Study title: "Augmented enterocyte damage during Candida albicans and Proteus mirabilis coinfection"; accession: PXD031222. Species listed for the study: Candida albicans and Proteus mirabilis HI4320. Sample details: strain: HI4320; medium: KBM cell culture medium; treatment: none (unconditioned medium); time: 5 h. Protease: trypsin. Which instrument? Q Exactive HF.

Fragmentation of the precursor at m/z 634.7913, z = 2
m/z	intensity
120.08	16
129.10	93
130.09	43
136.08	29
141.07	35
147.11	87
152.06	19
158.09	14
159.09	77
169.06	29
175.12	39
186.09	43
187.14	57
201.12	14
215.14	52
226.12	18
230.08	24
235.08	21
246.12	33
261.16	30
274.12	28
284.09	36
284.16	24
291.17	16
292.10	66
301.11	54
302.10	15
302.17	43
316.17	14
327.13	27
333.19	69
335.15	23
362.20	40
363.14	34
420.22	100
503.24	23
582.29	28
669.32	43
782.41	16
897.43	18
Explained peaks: 129.10: y_1-18; 130.09: y_1-17; 136.08: imm Y; 147.11: y_1; 158.09: a_2; 169.06: b_2-17; 186.09: b_2; 261.16: y_2; 284.09: b_3-17; 301.11: b_3; 302.10: int DAD; 362.20: y_3; 582.29: y_5; 669.32: y_6; 782.41: y_7; 897.43: y_8
Hits:
  ANDADLSGYTNK	99%
Elemental formula: C52H81N15O22; Calculated mass: 1267.5681 Da; Error: -0.0 ppm; Intensity explained: 41%; Bonds covered: 9 of 11; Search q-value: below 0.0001; From protein: Outer membrane protein assembly factor BamA (yaeT, B4F262); Location: 496-507; Residues the ladder does not order: A1-N2, G8-Y9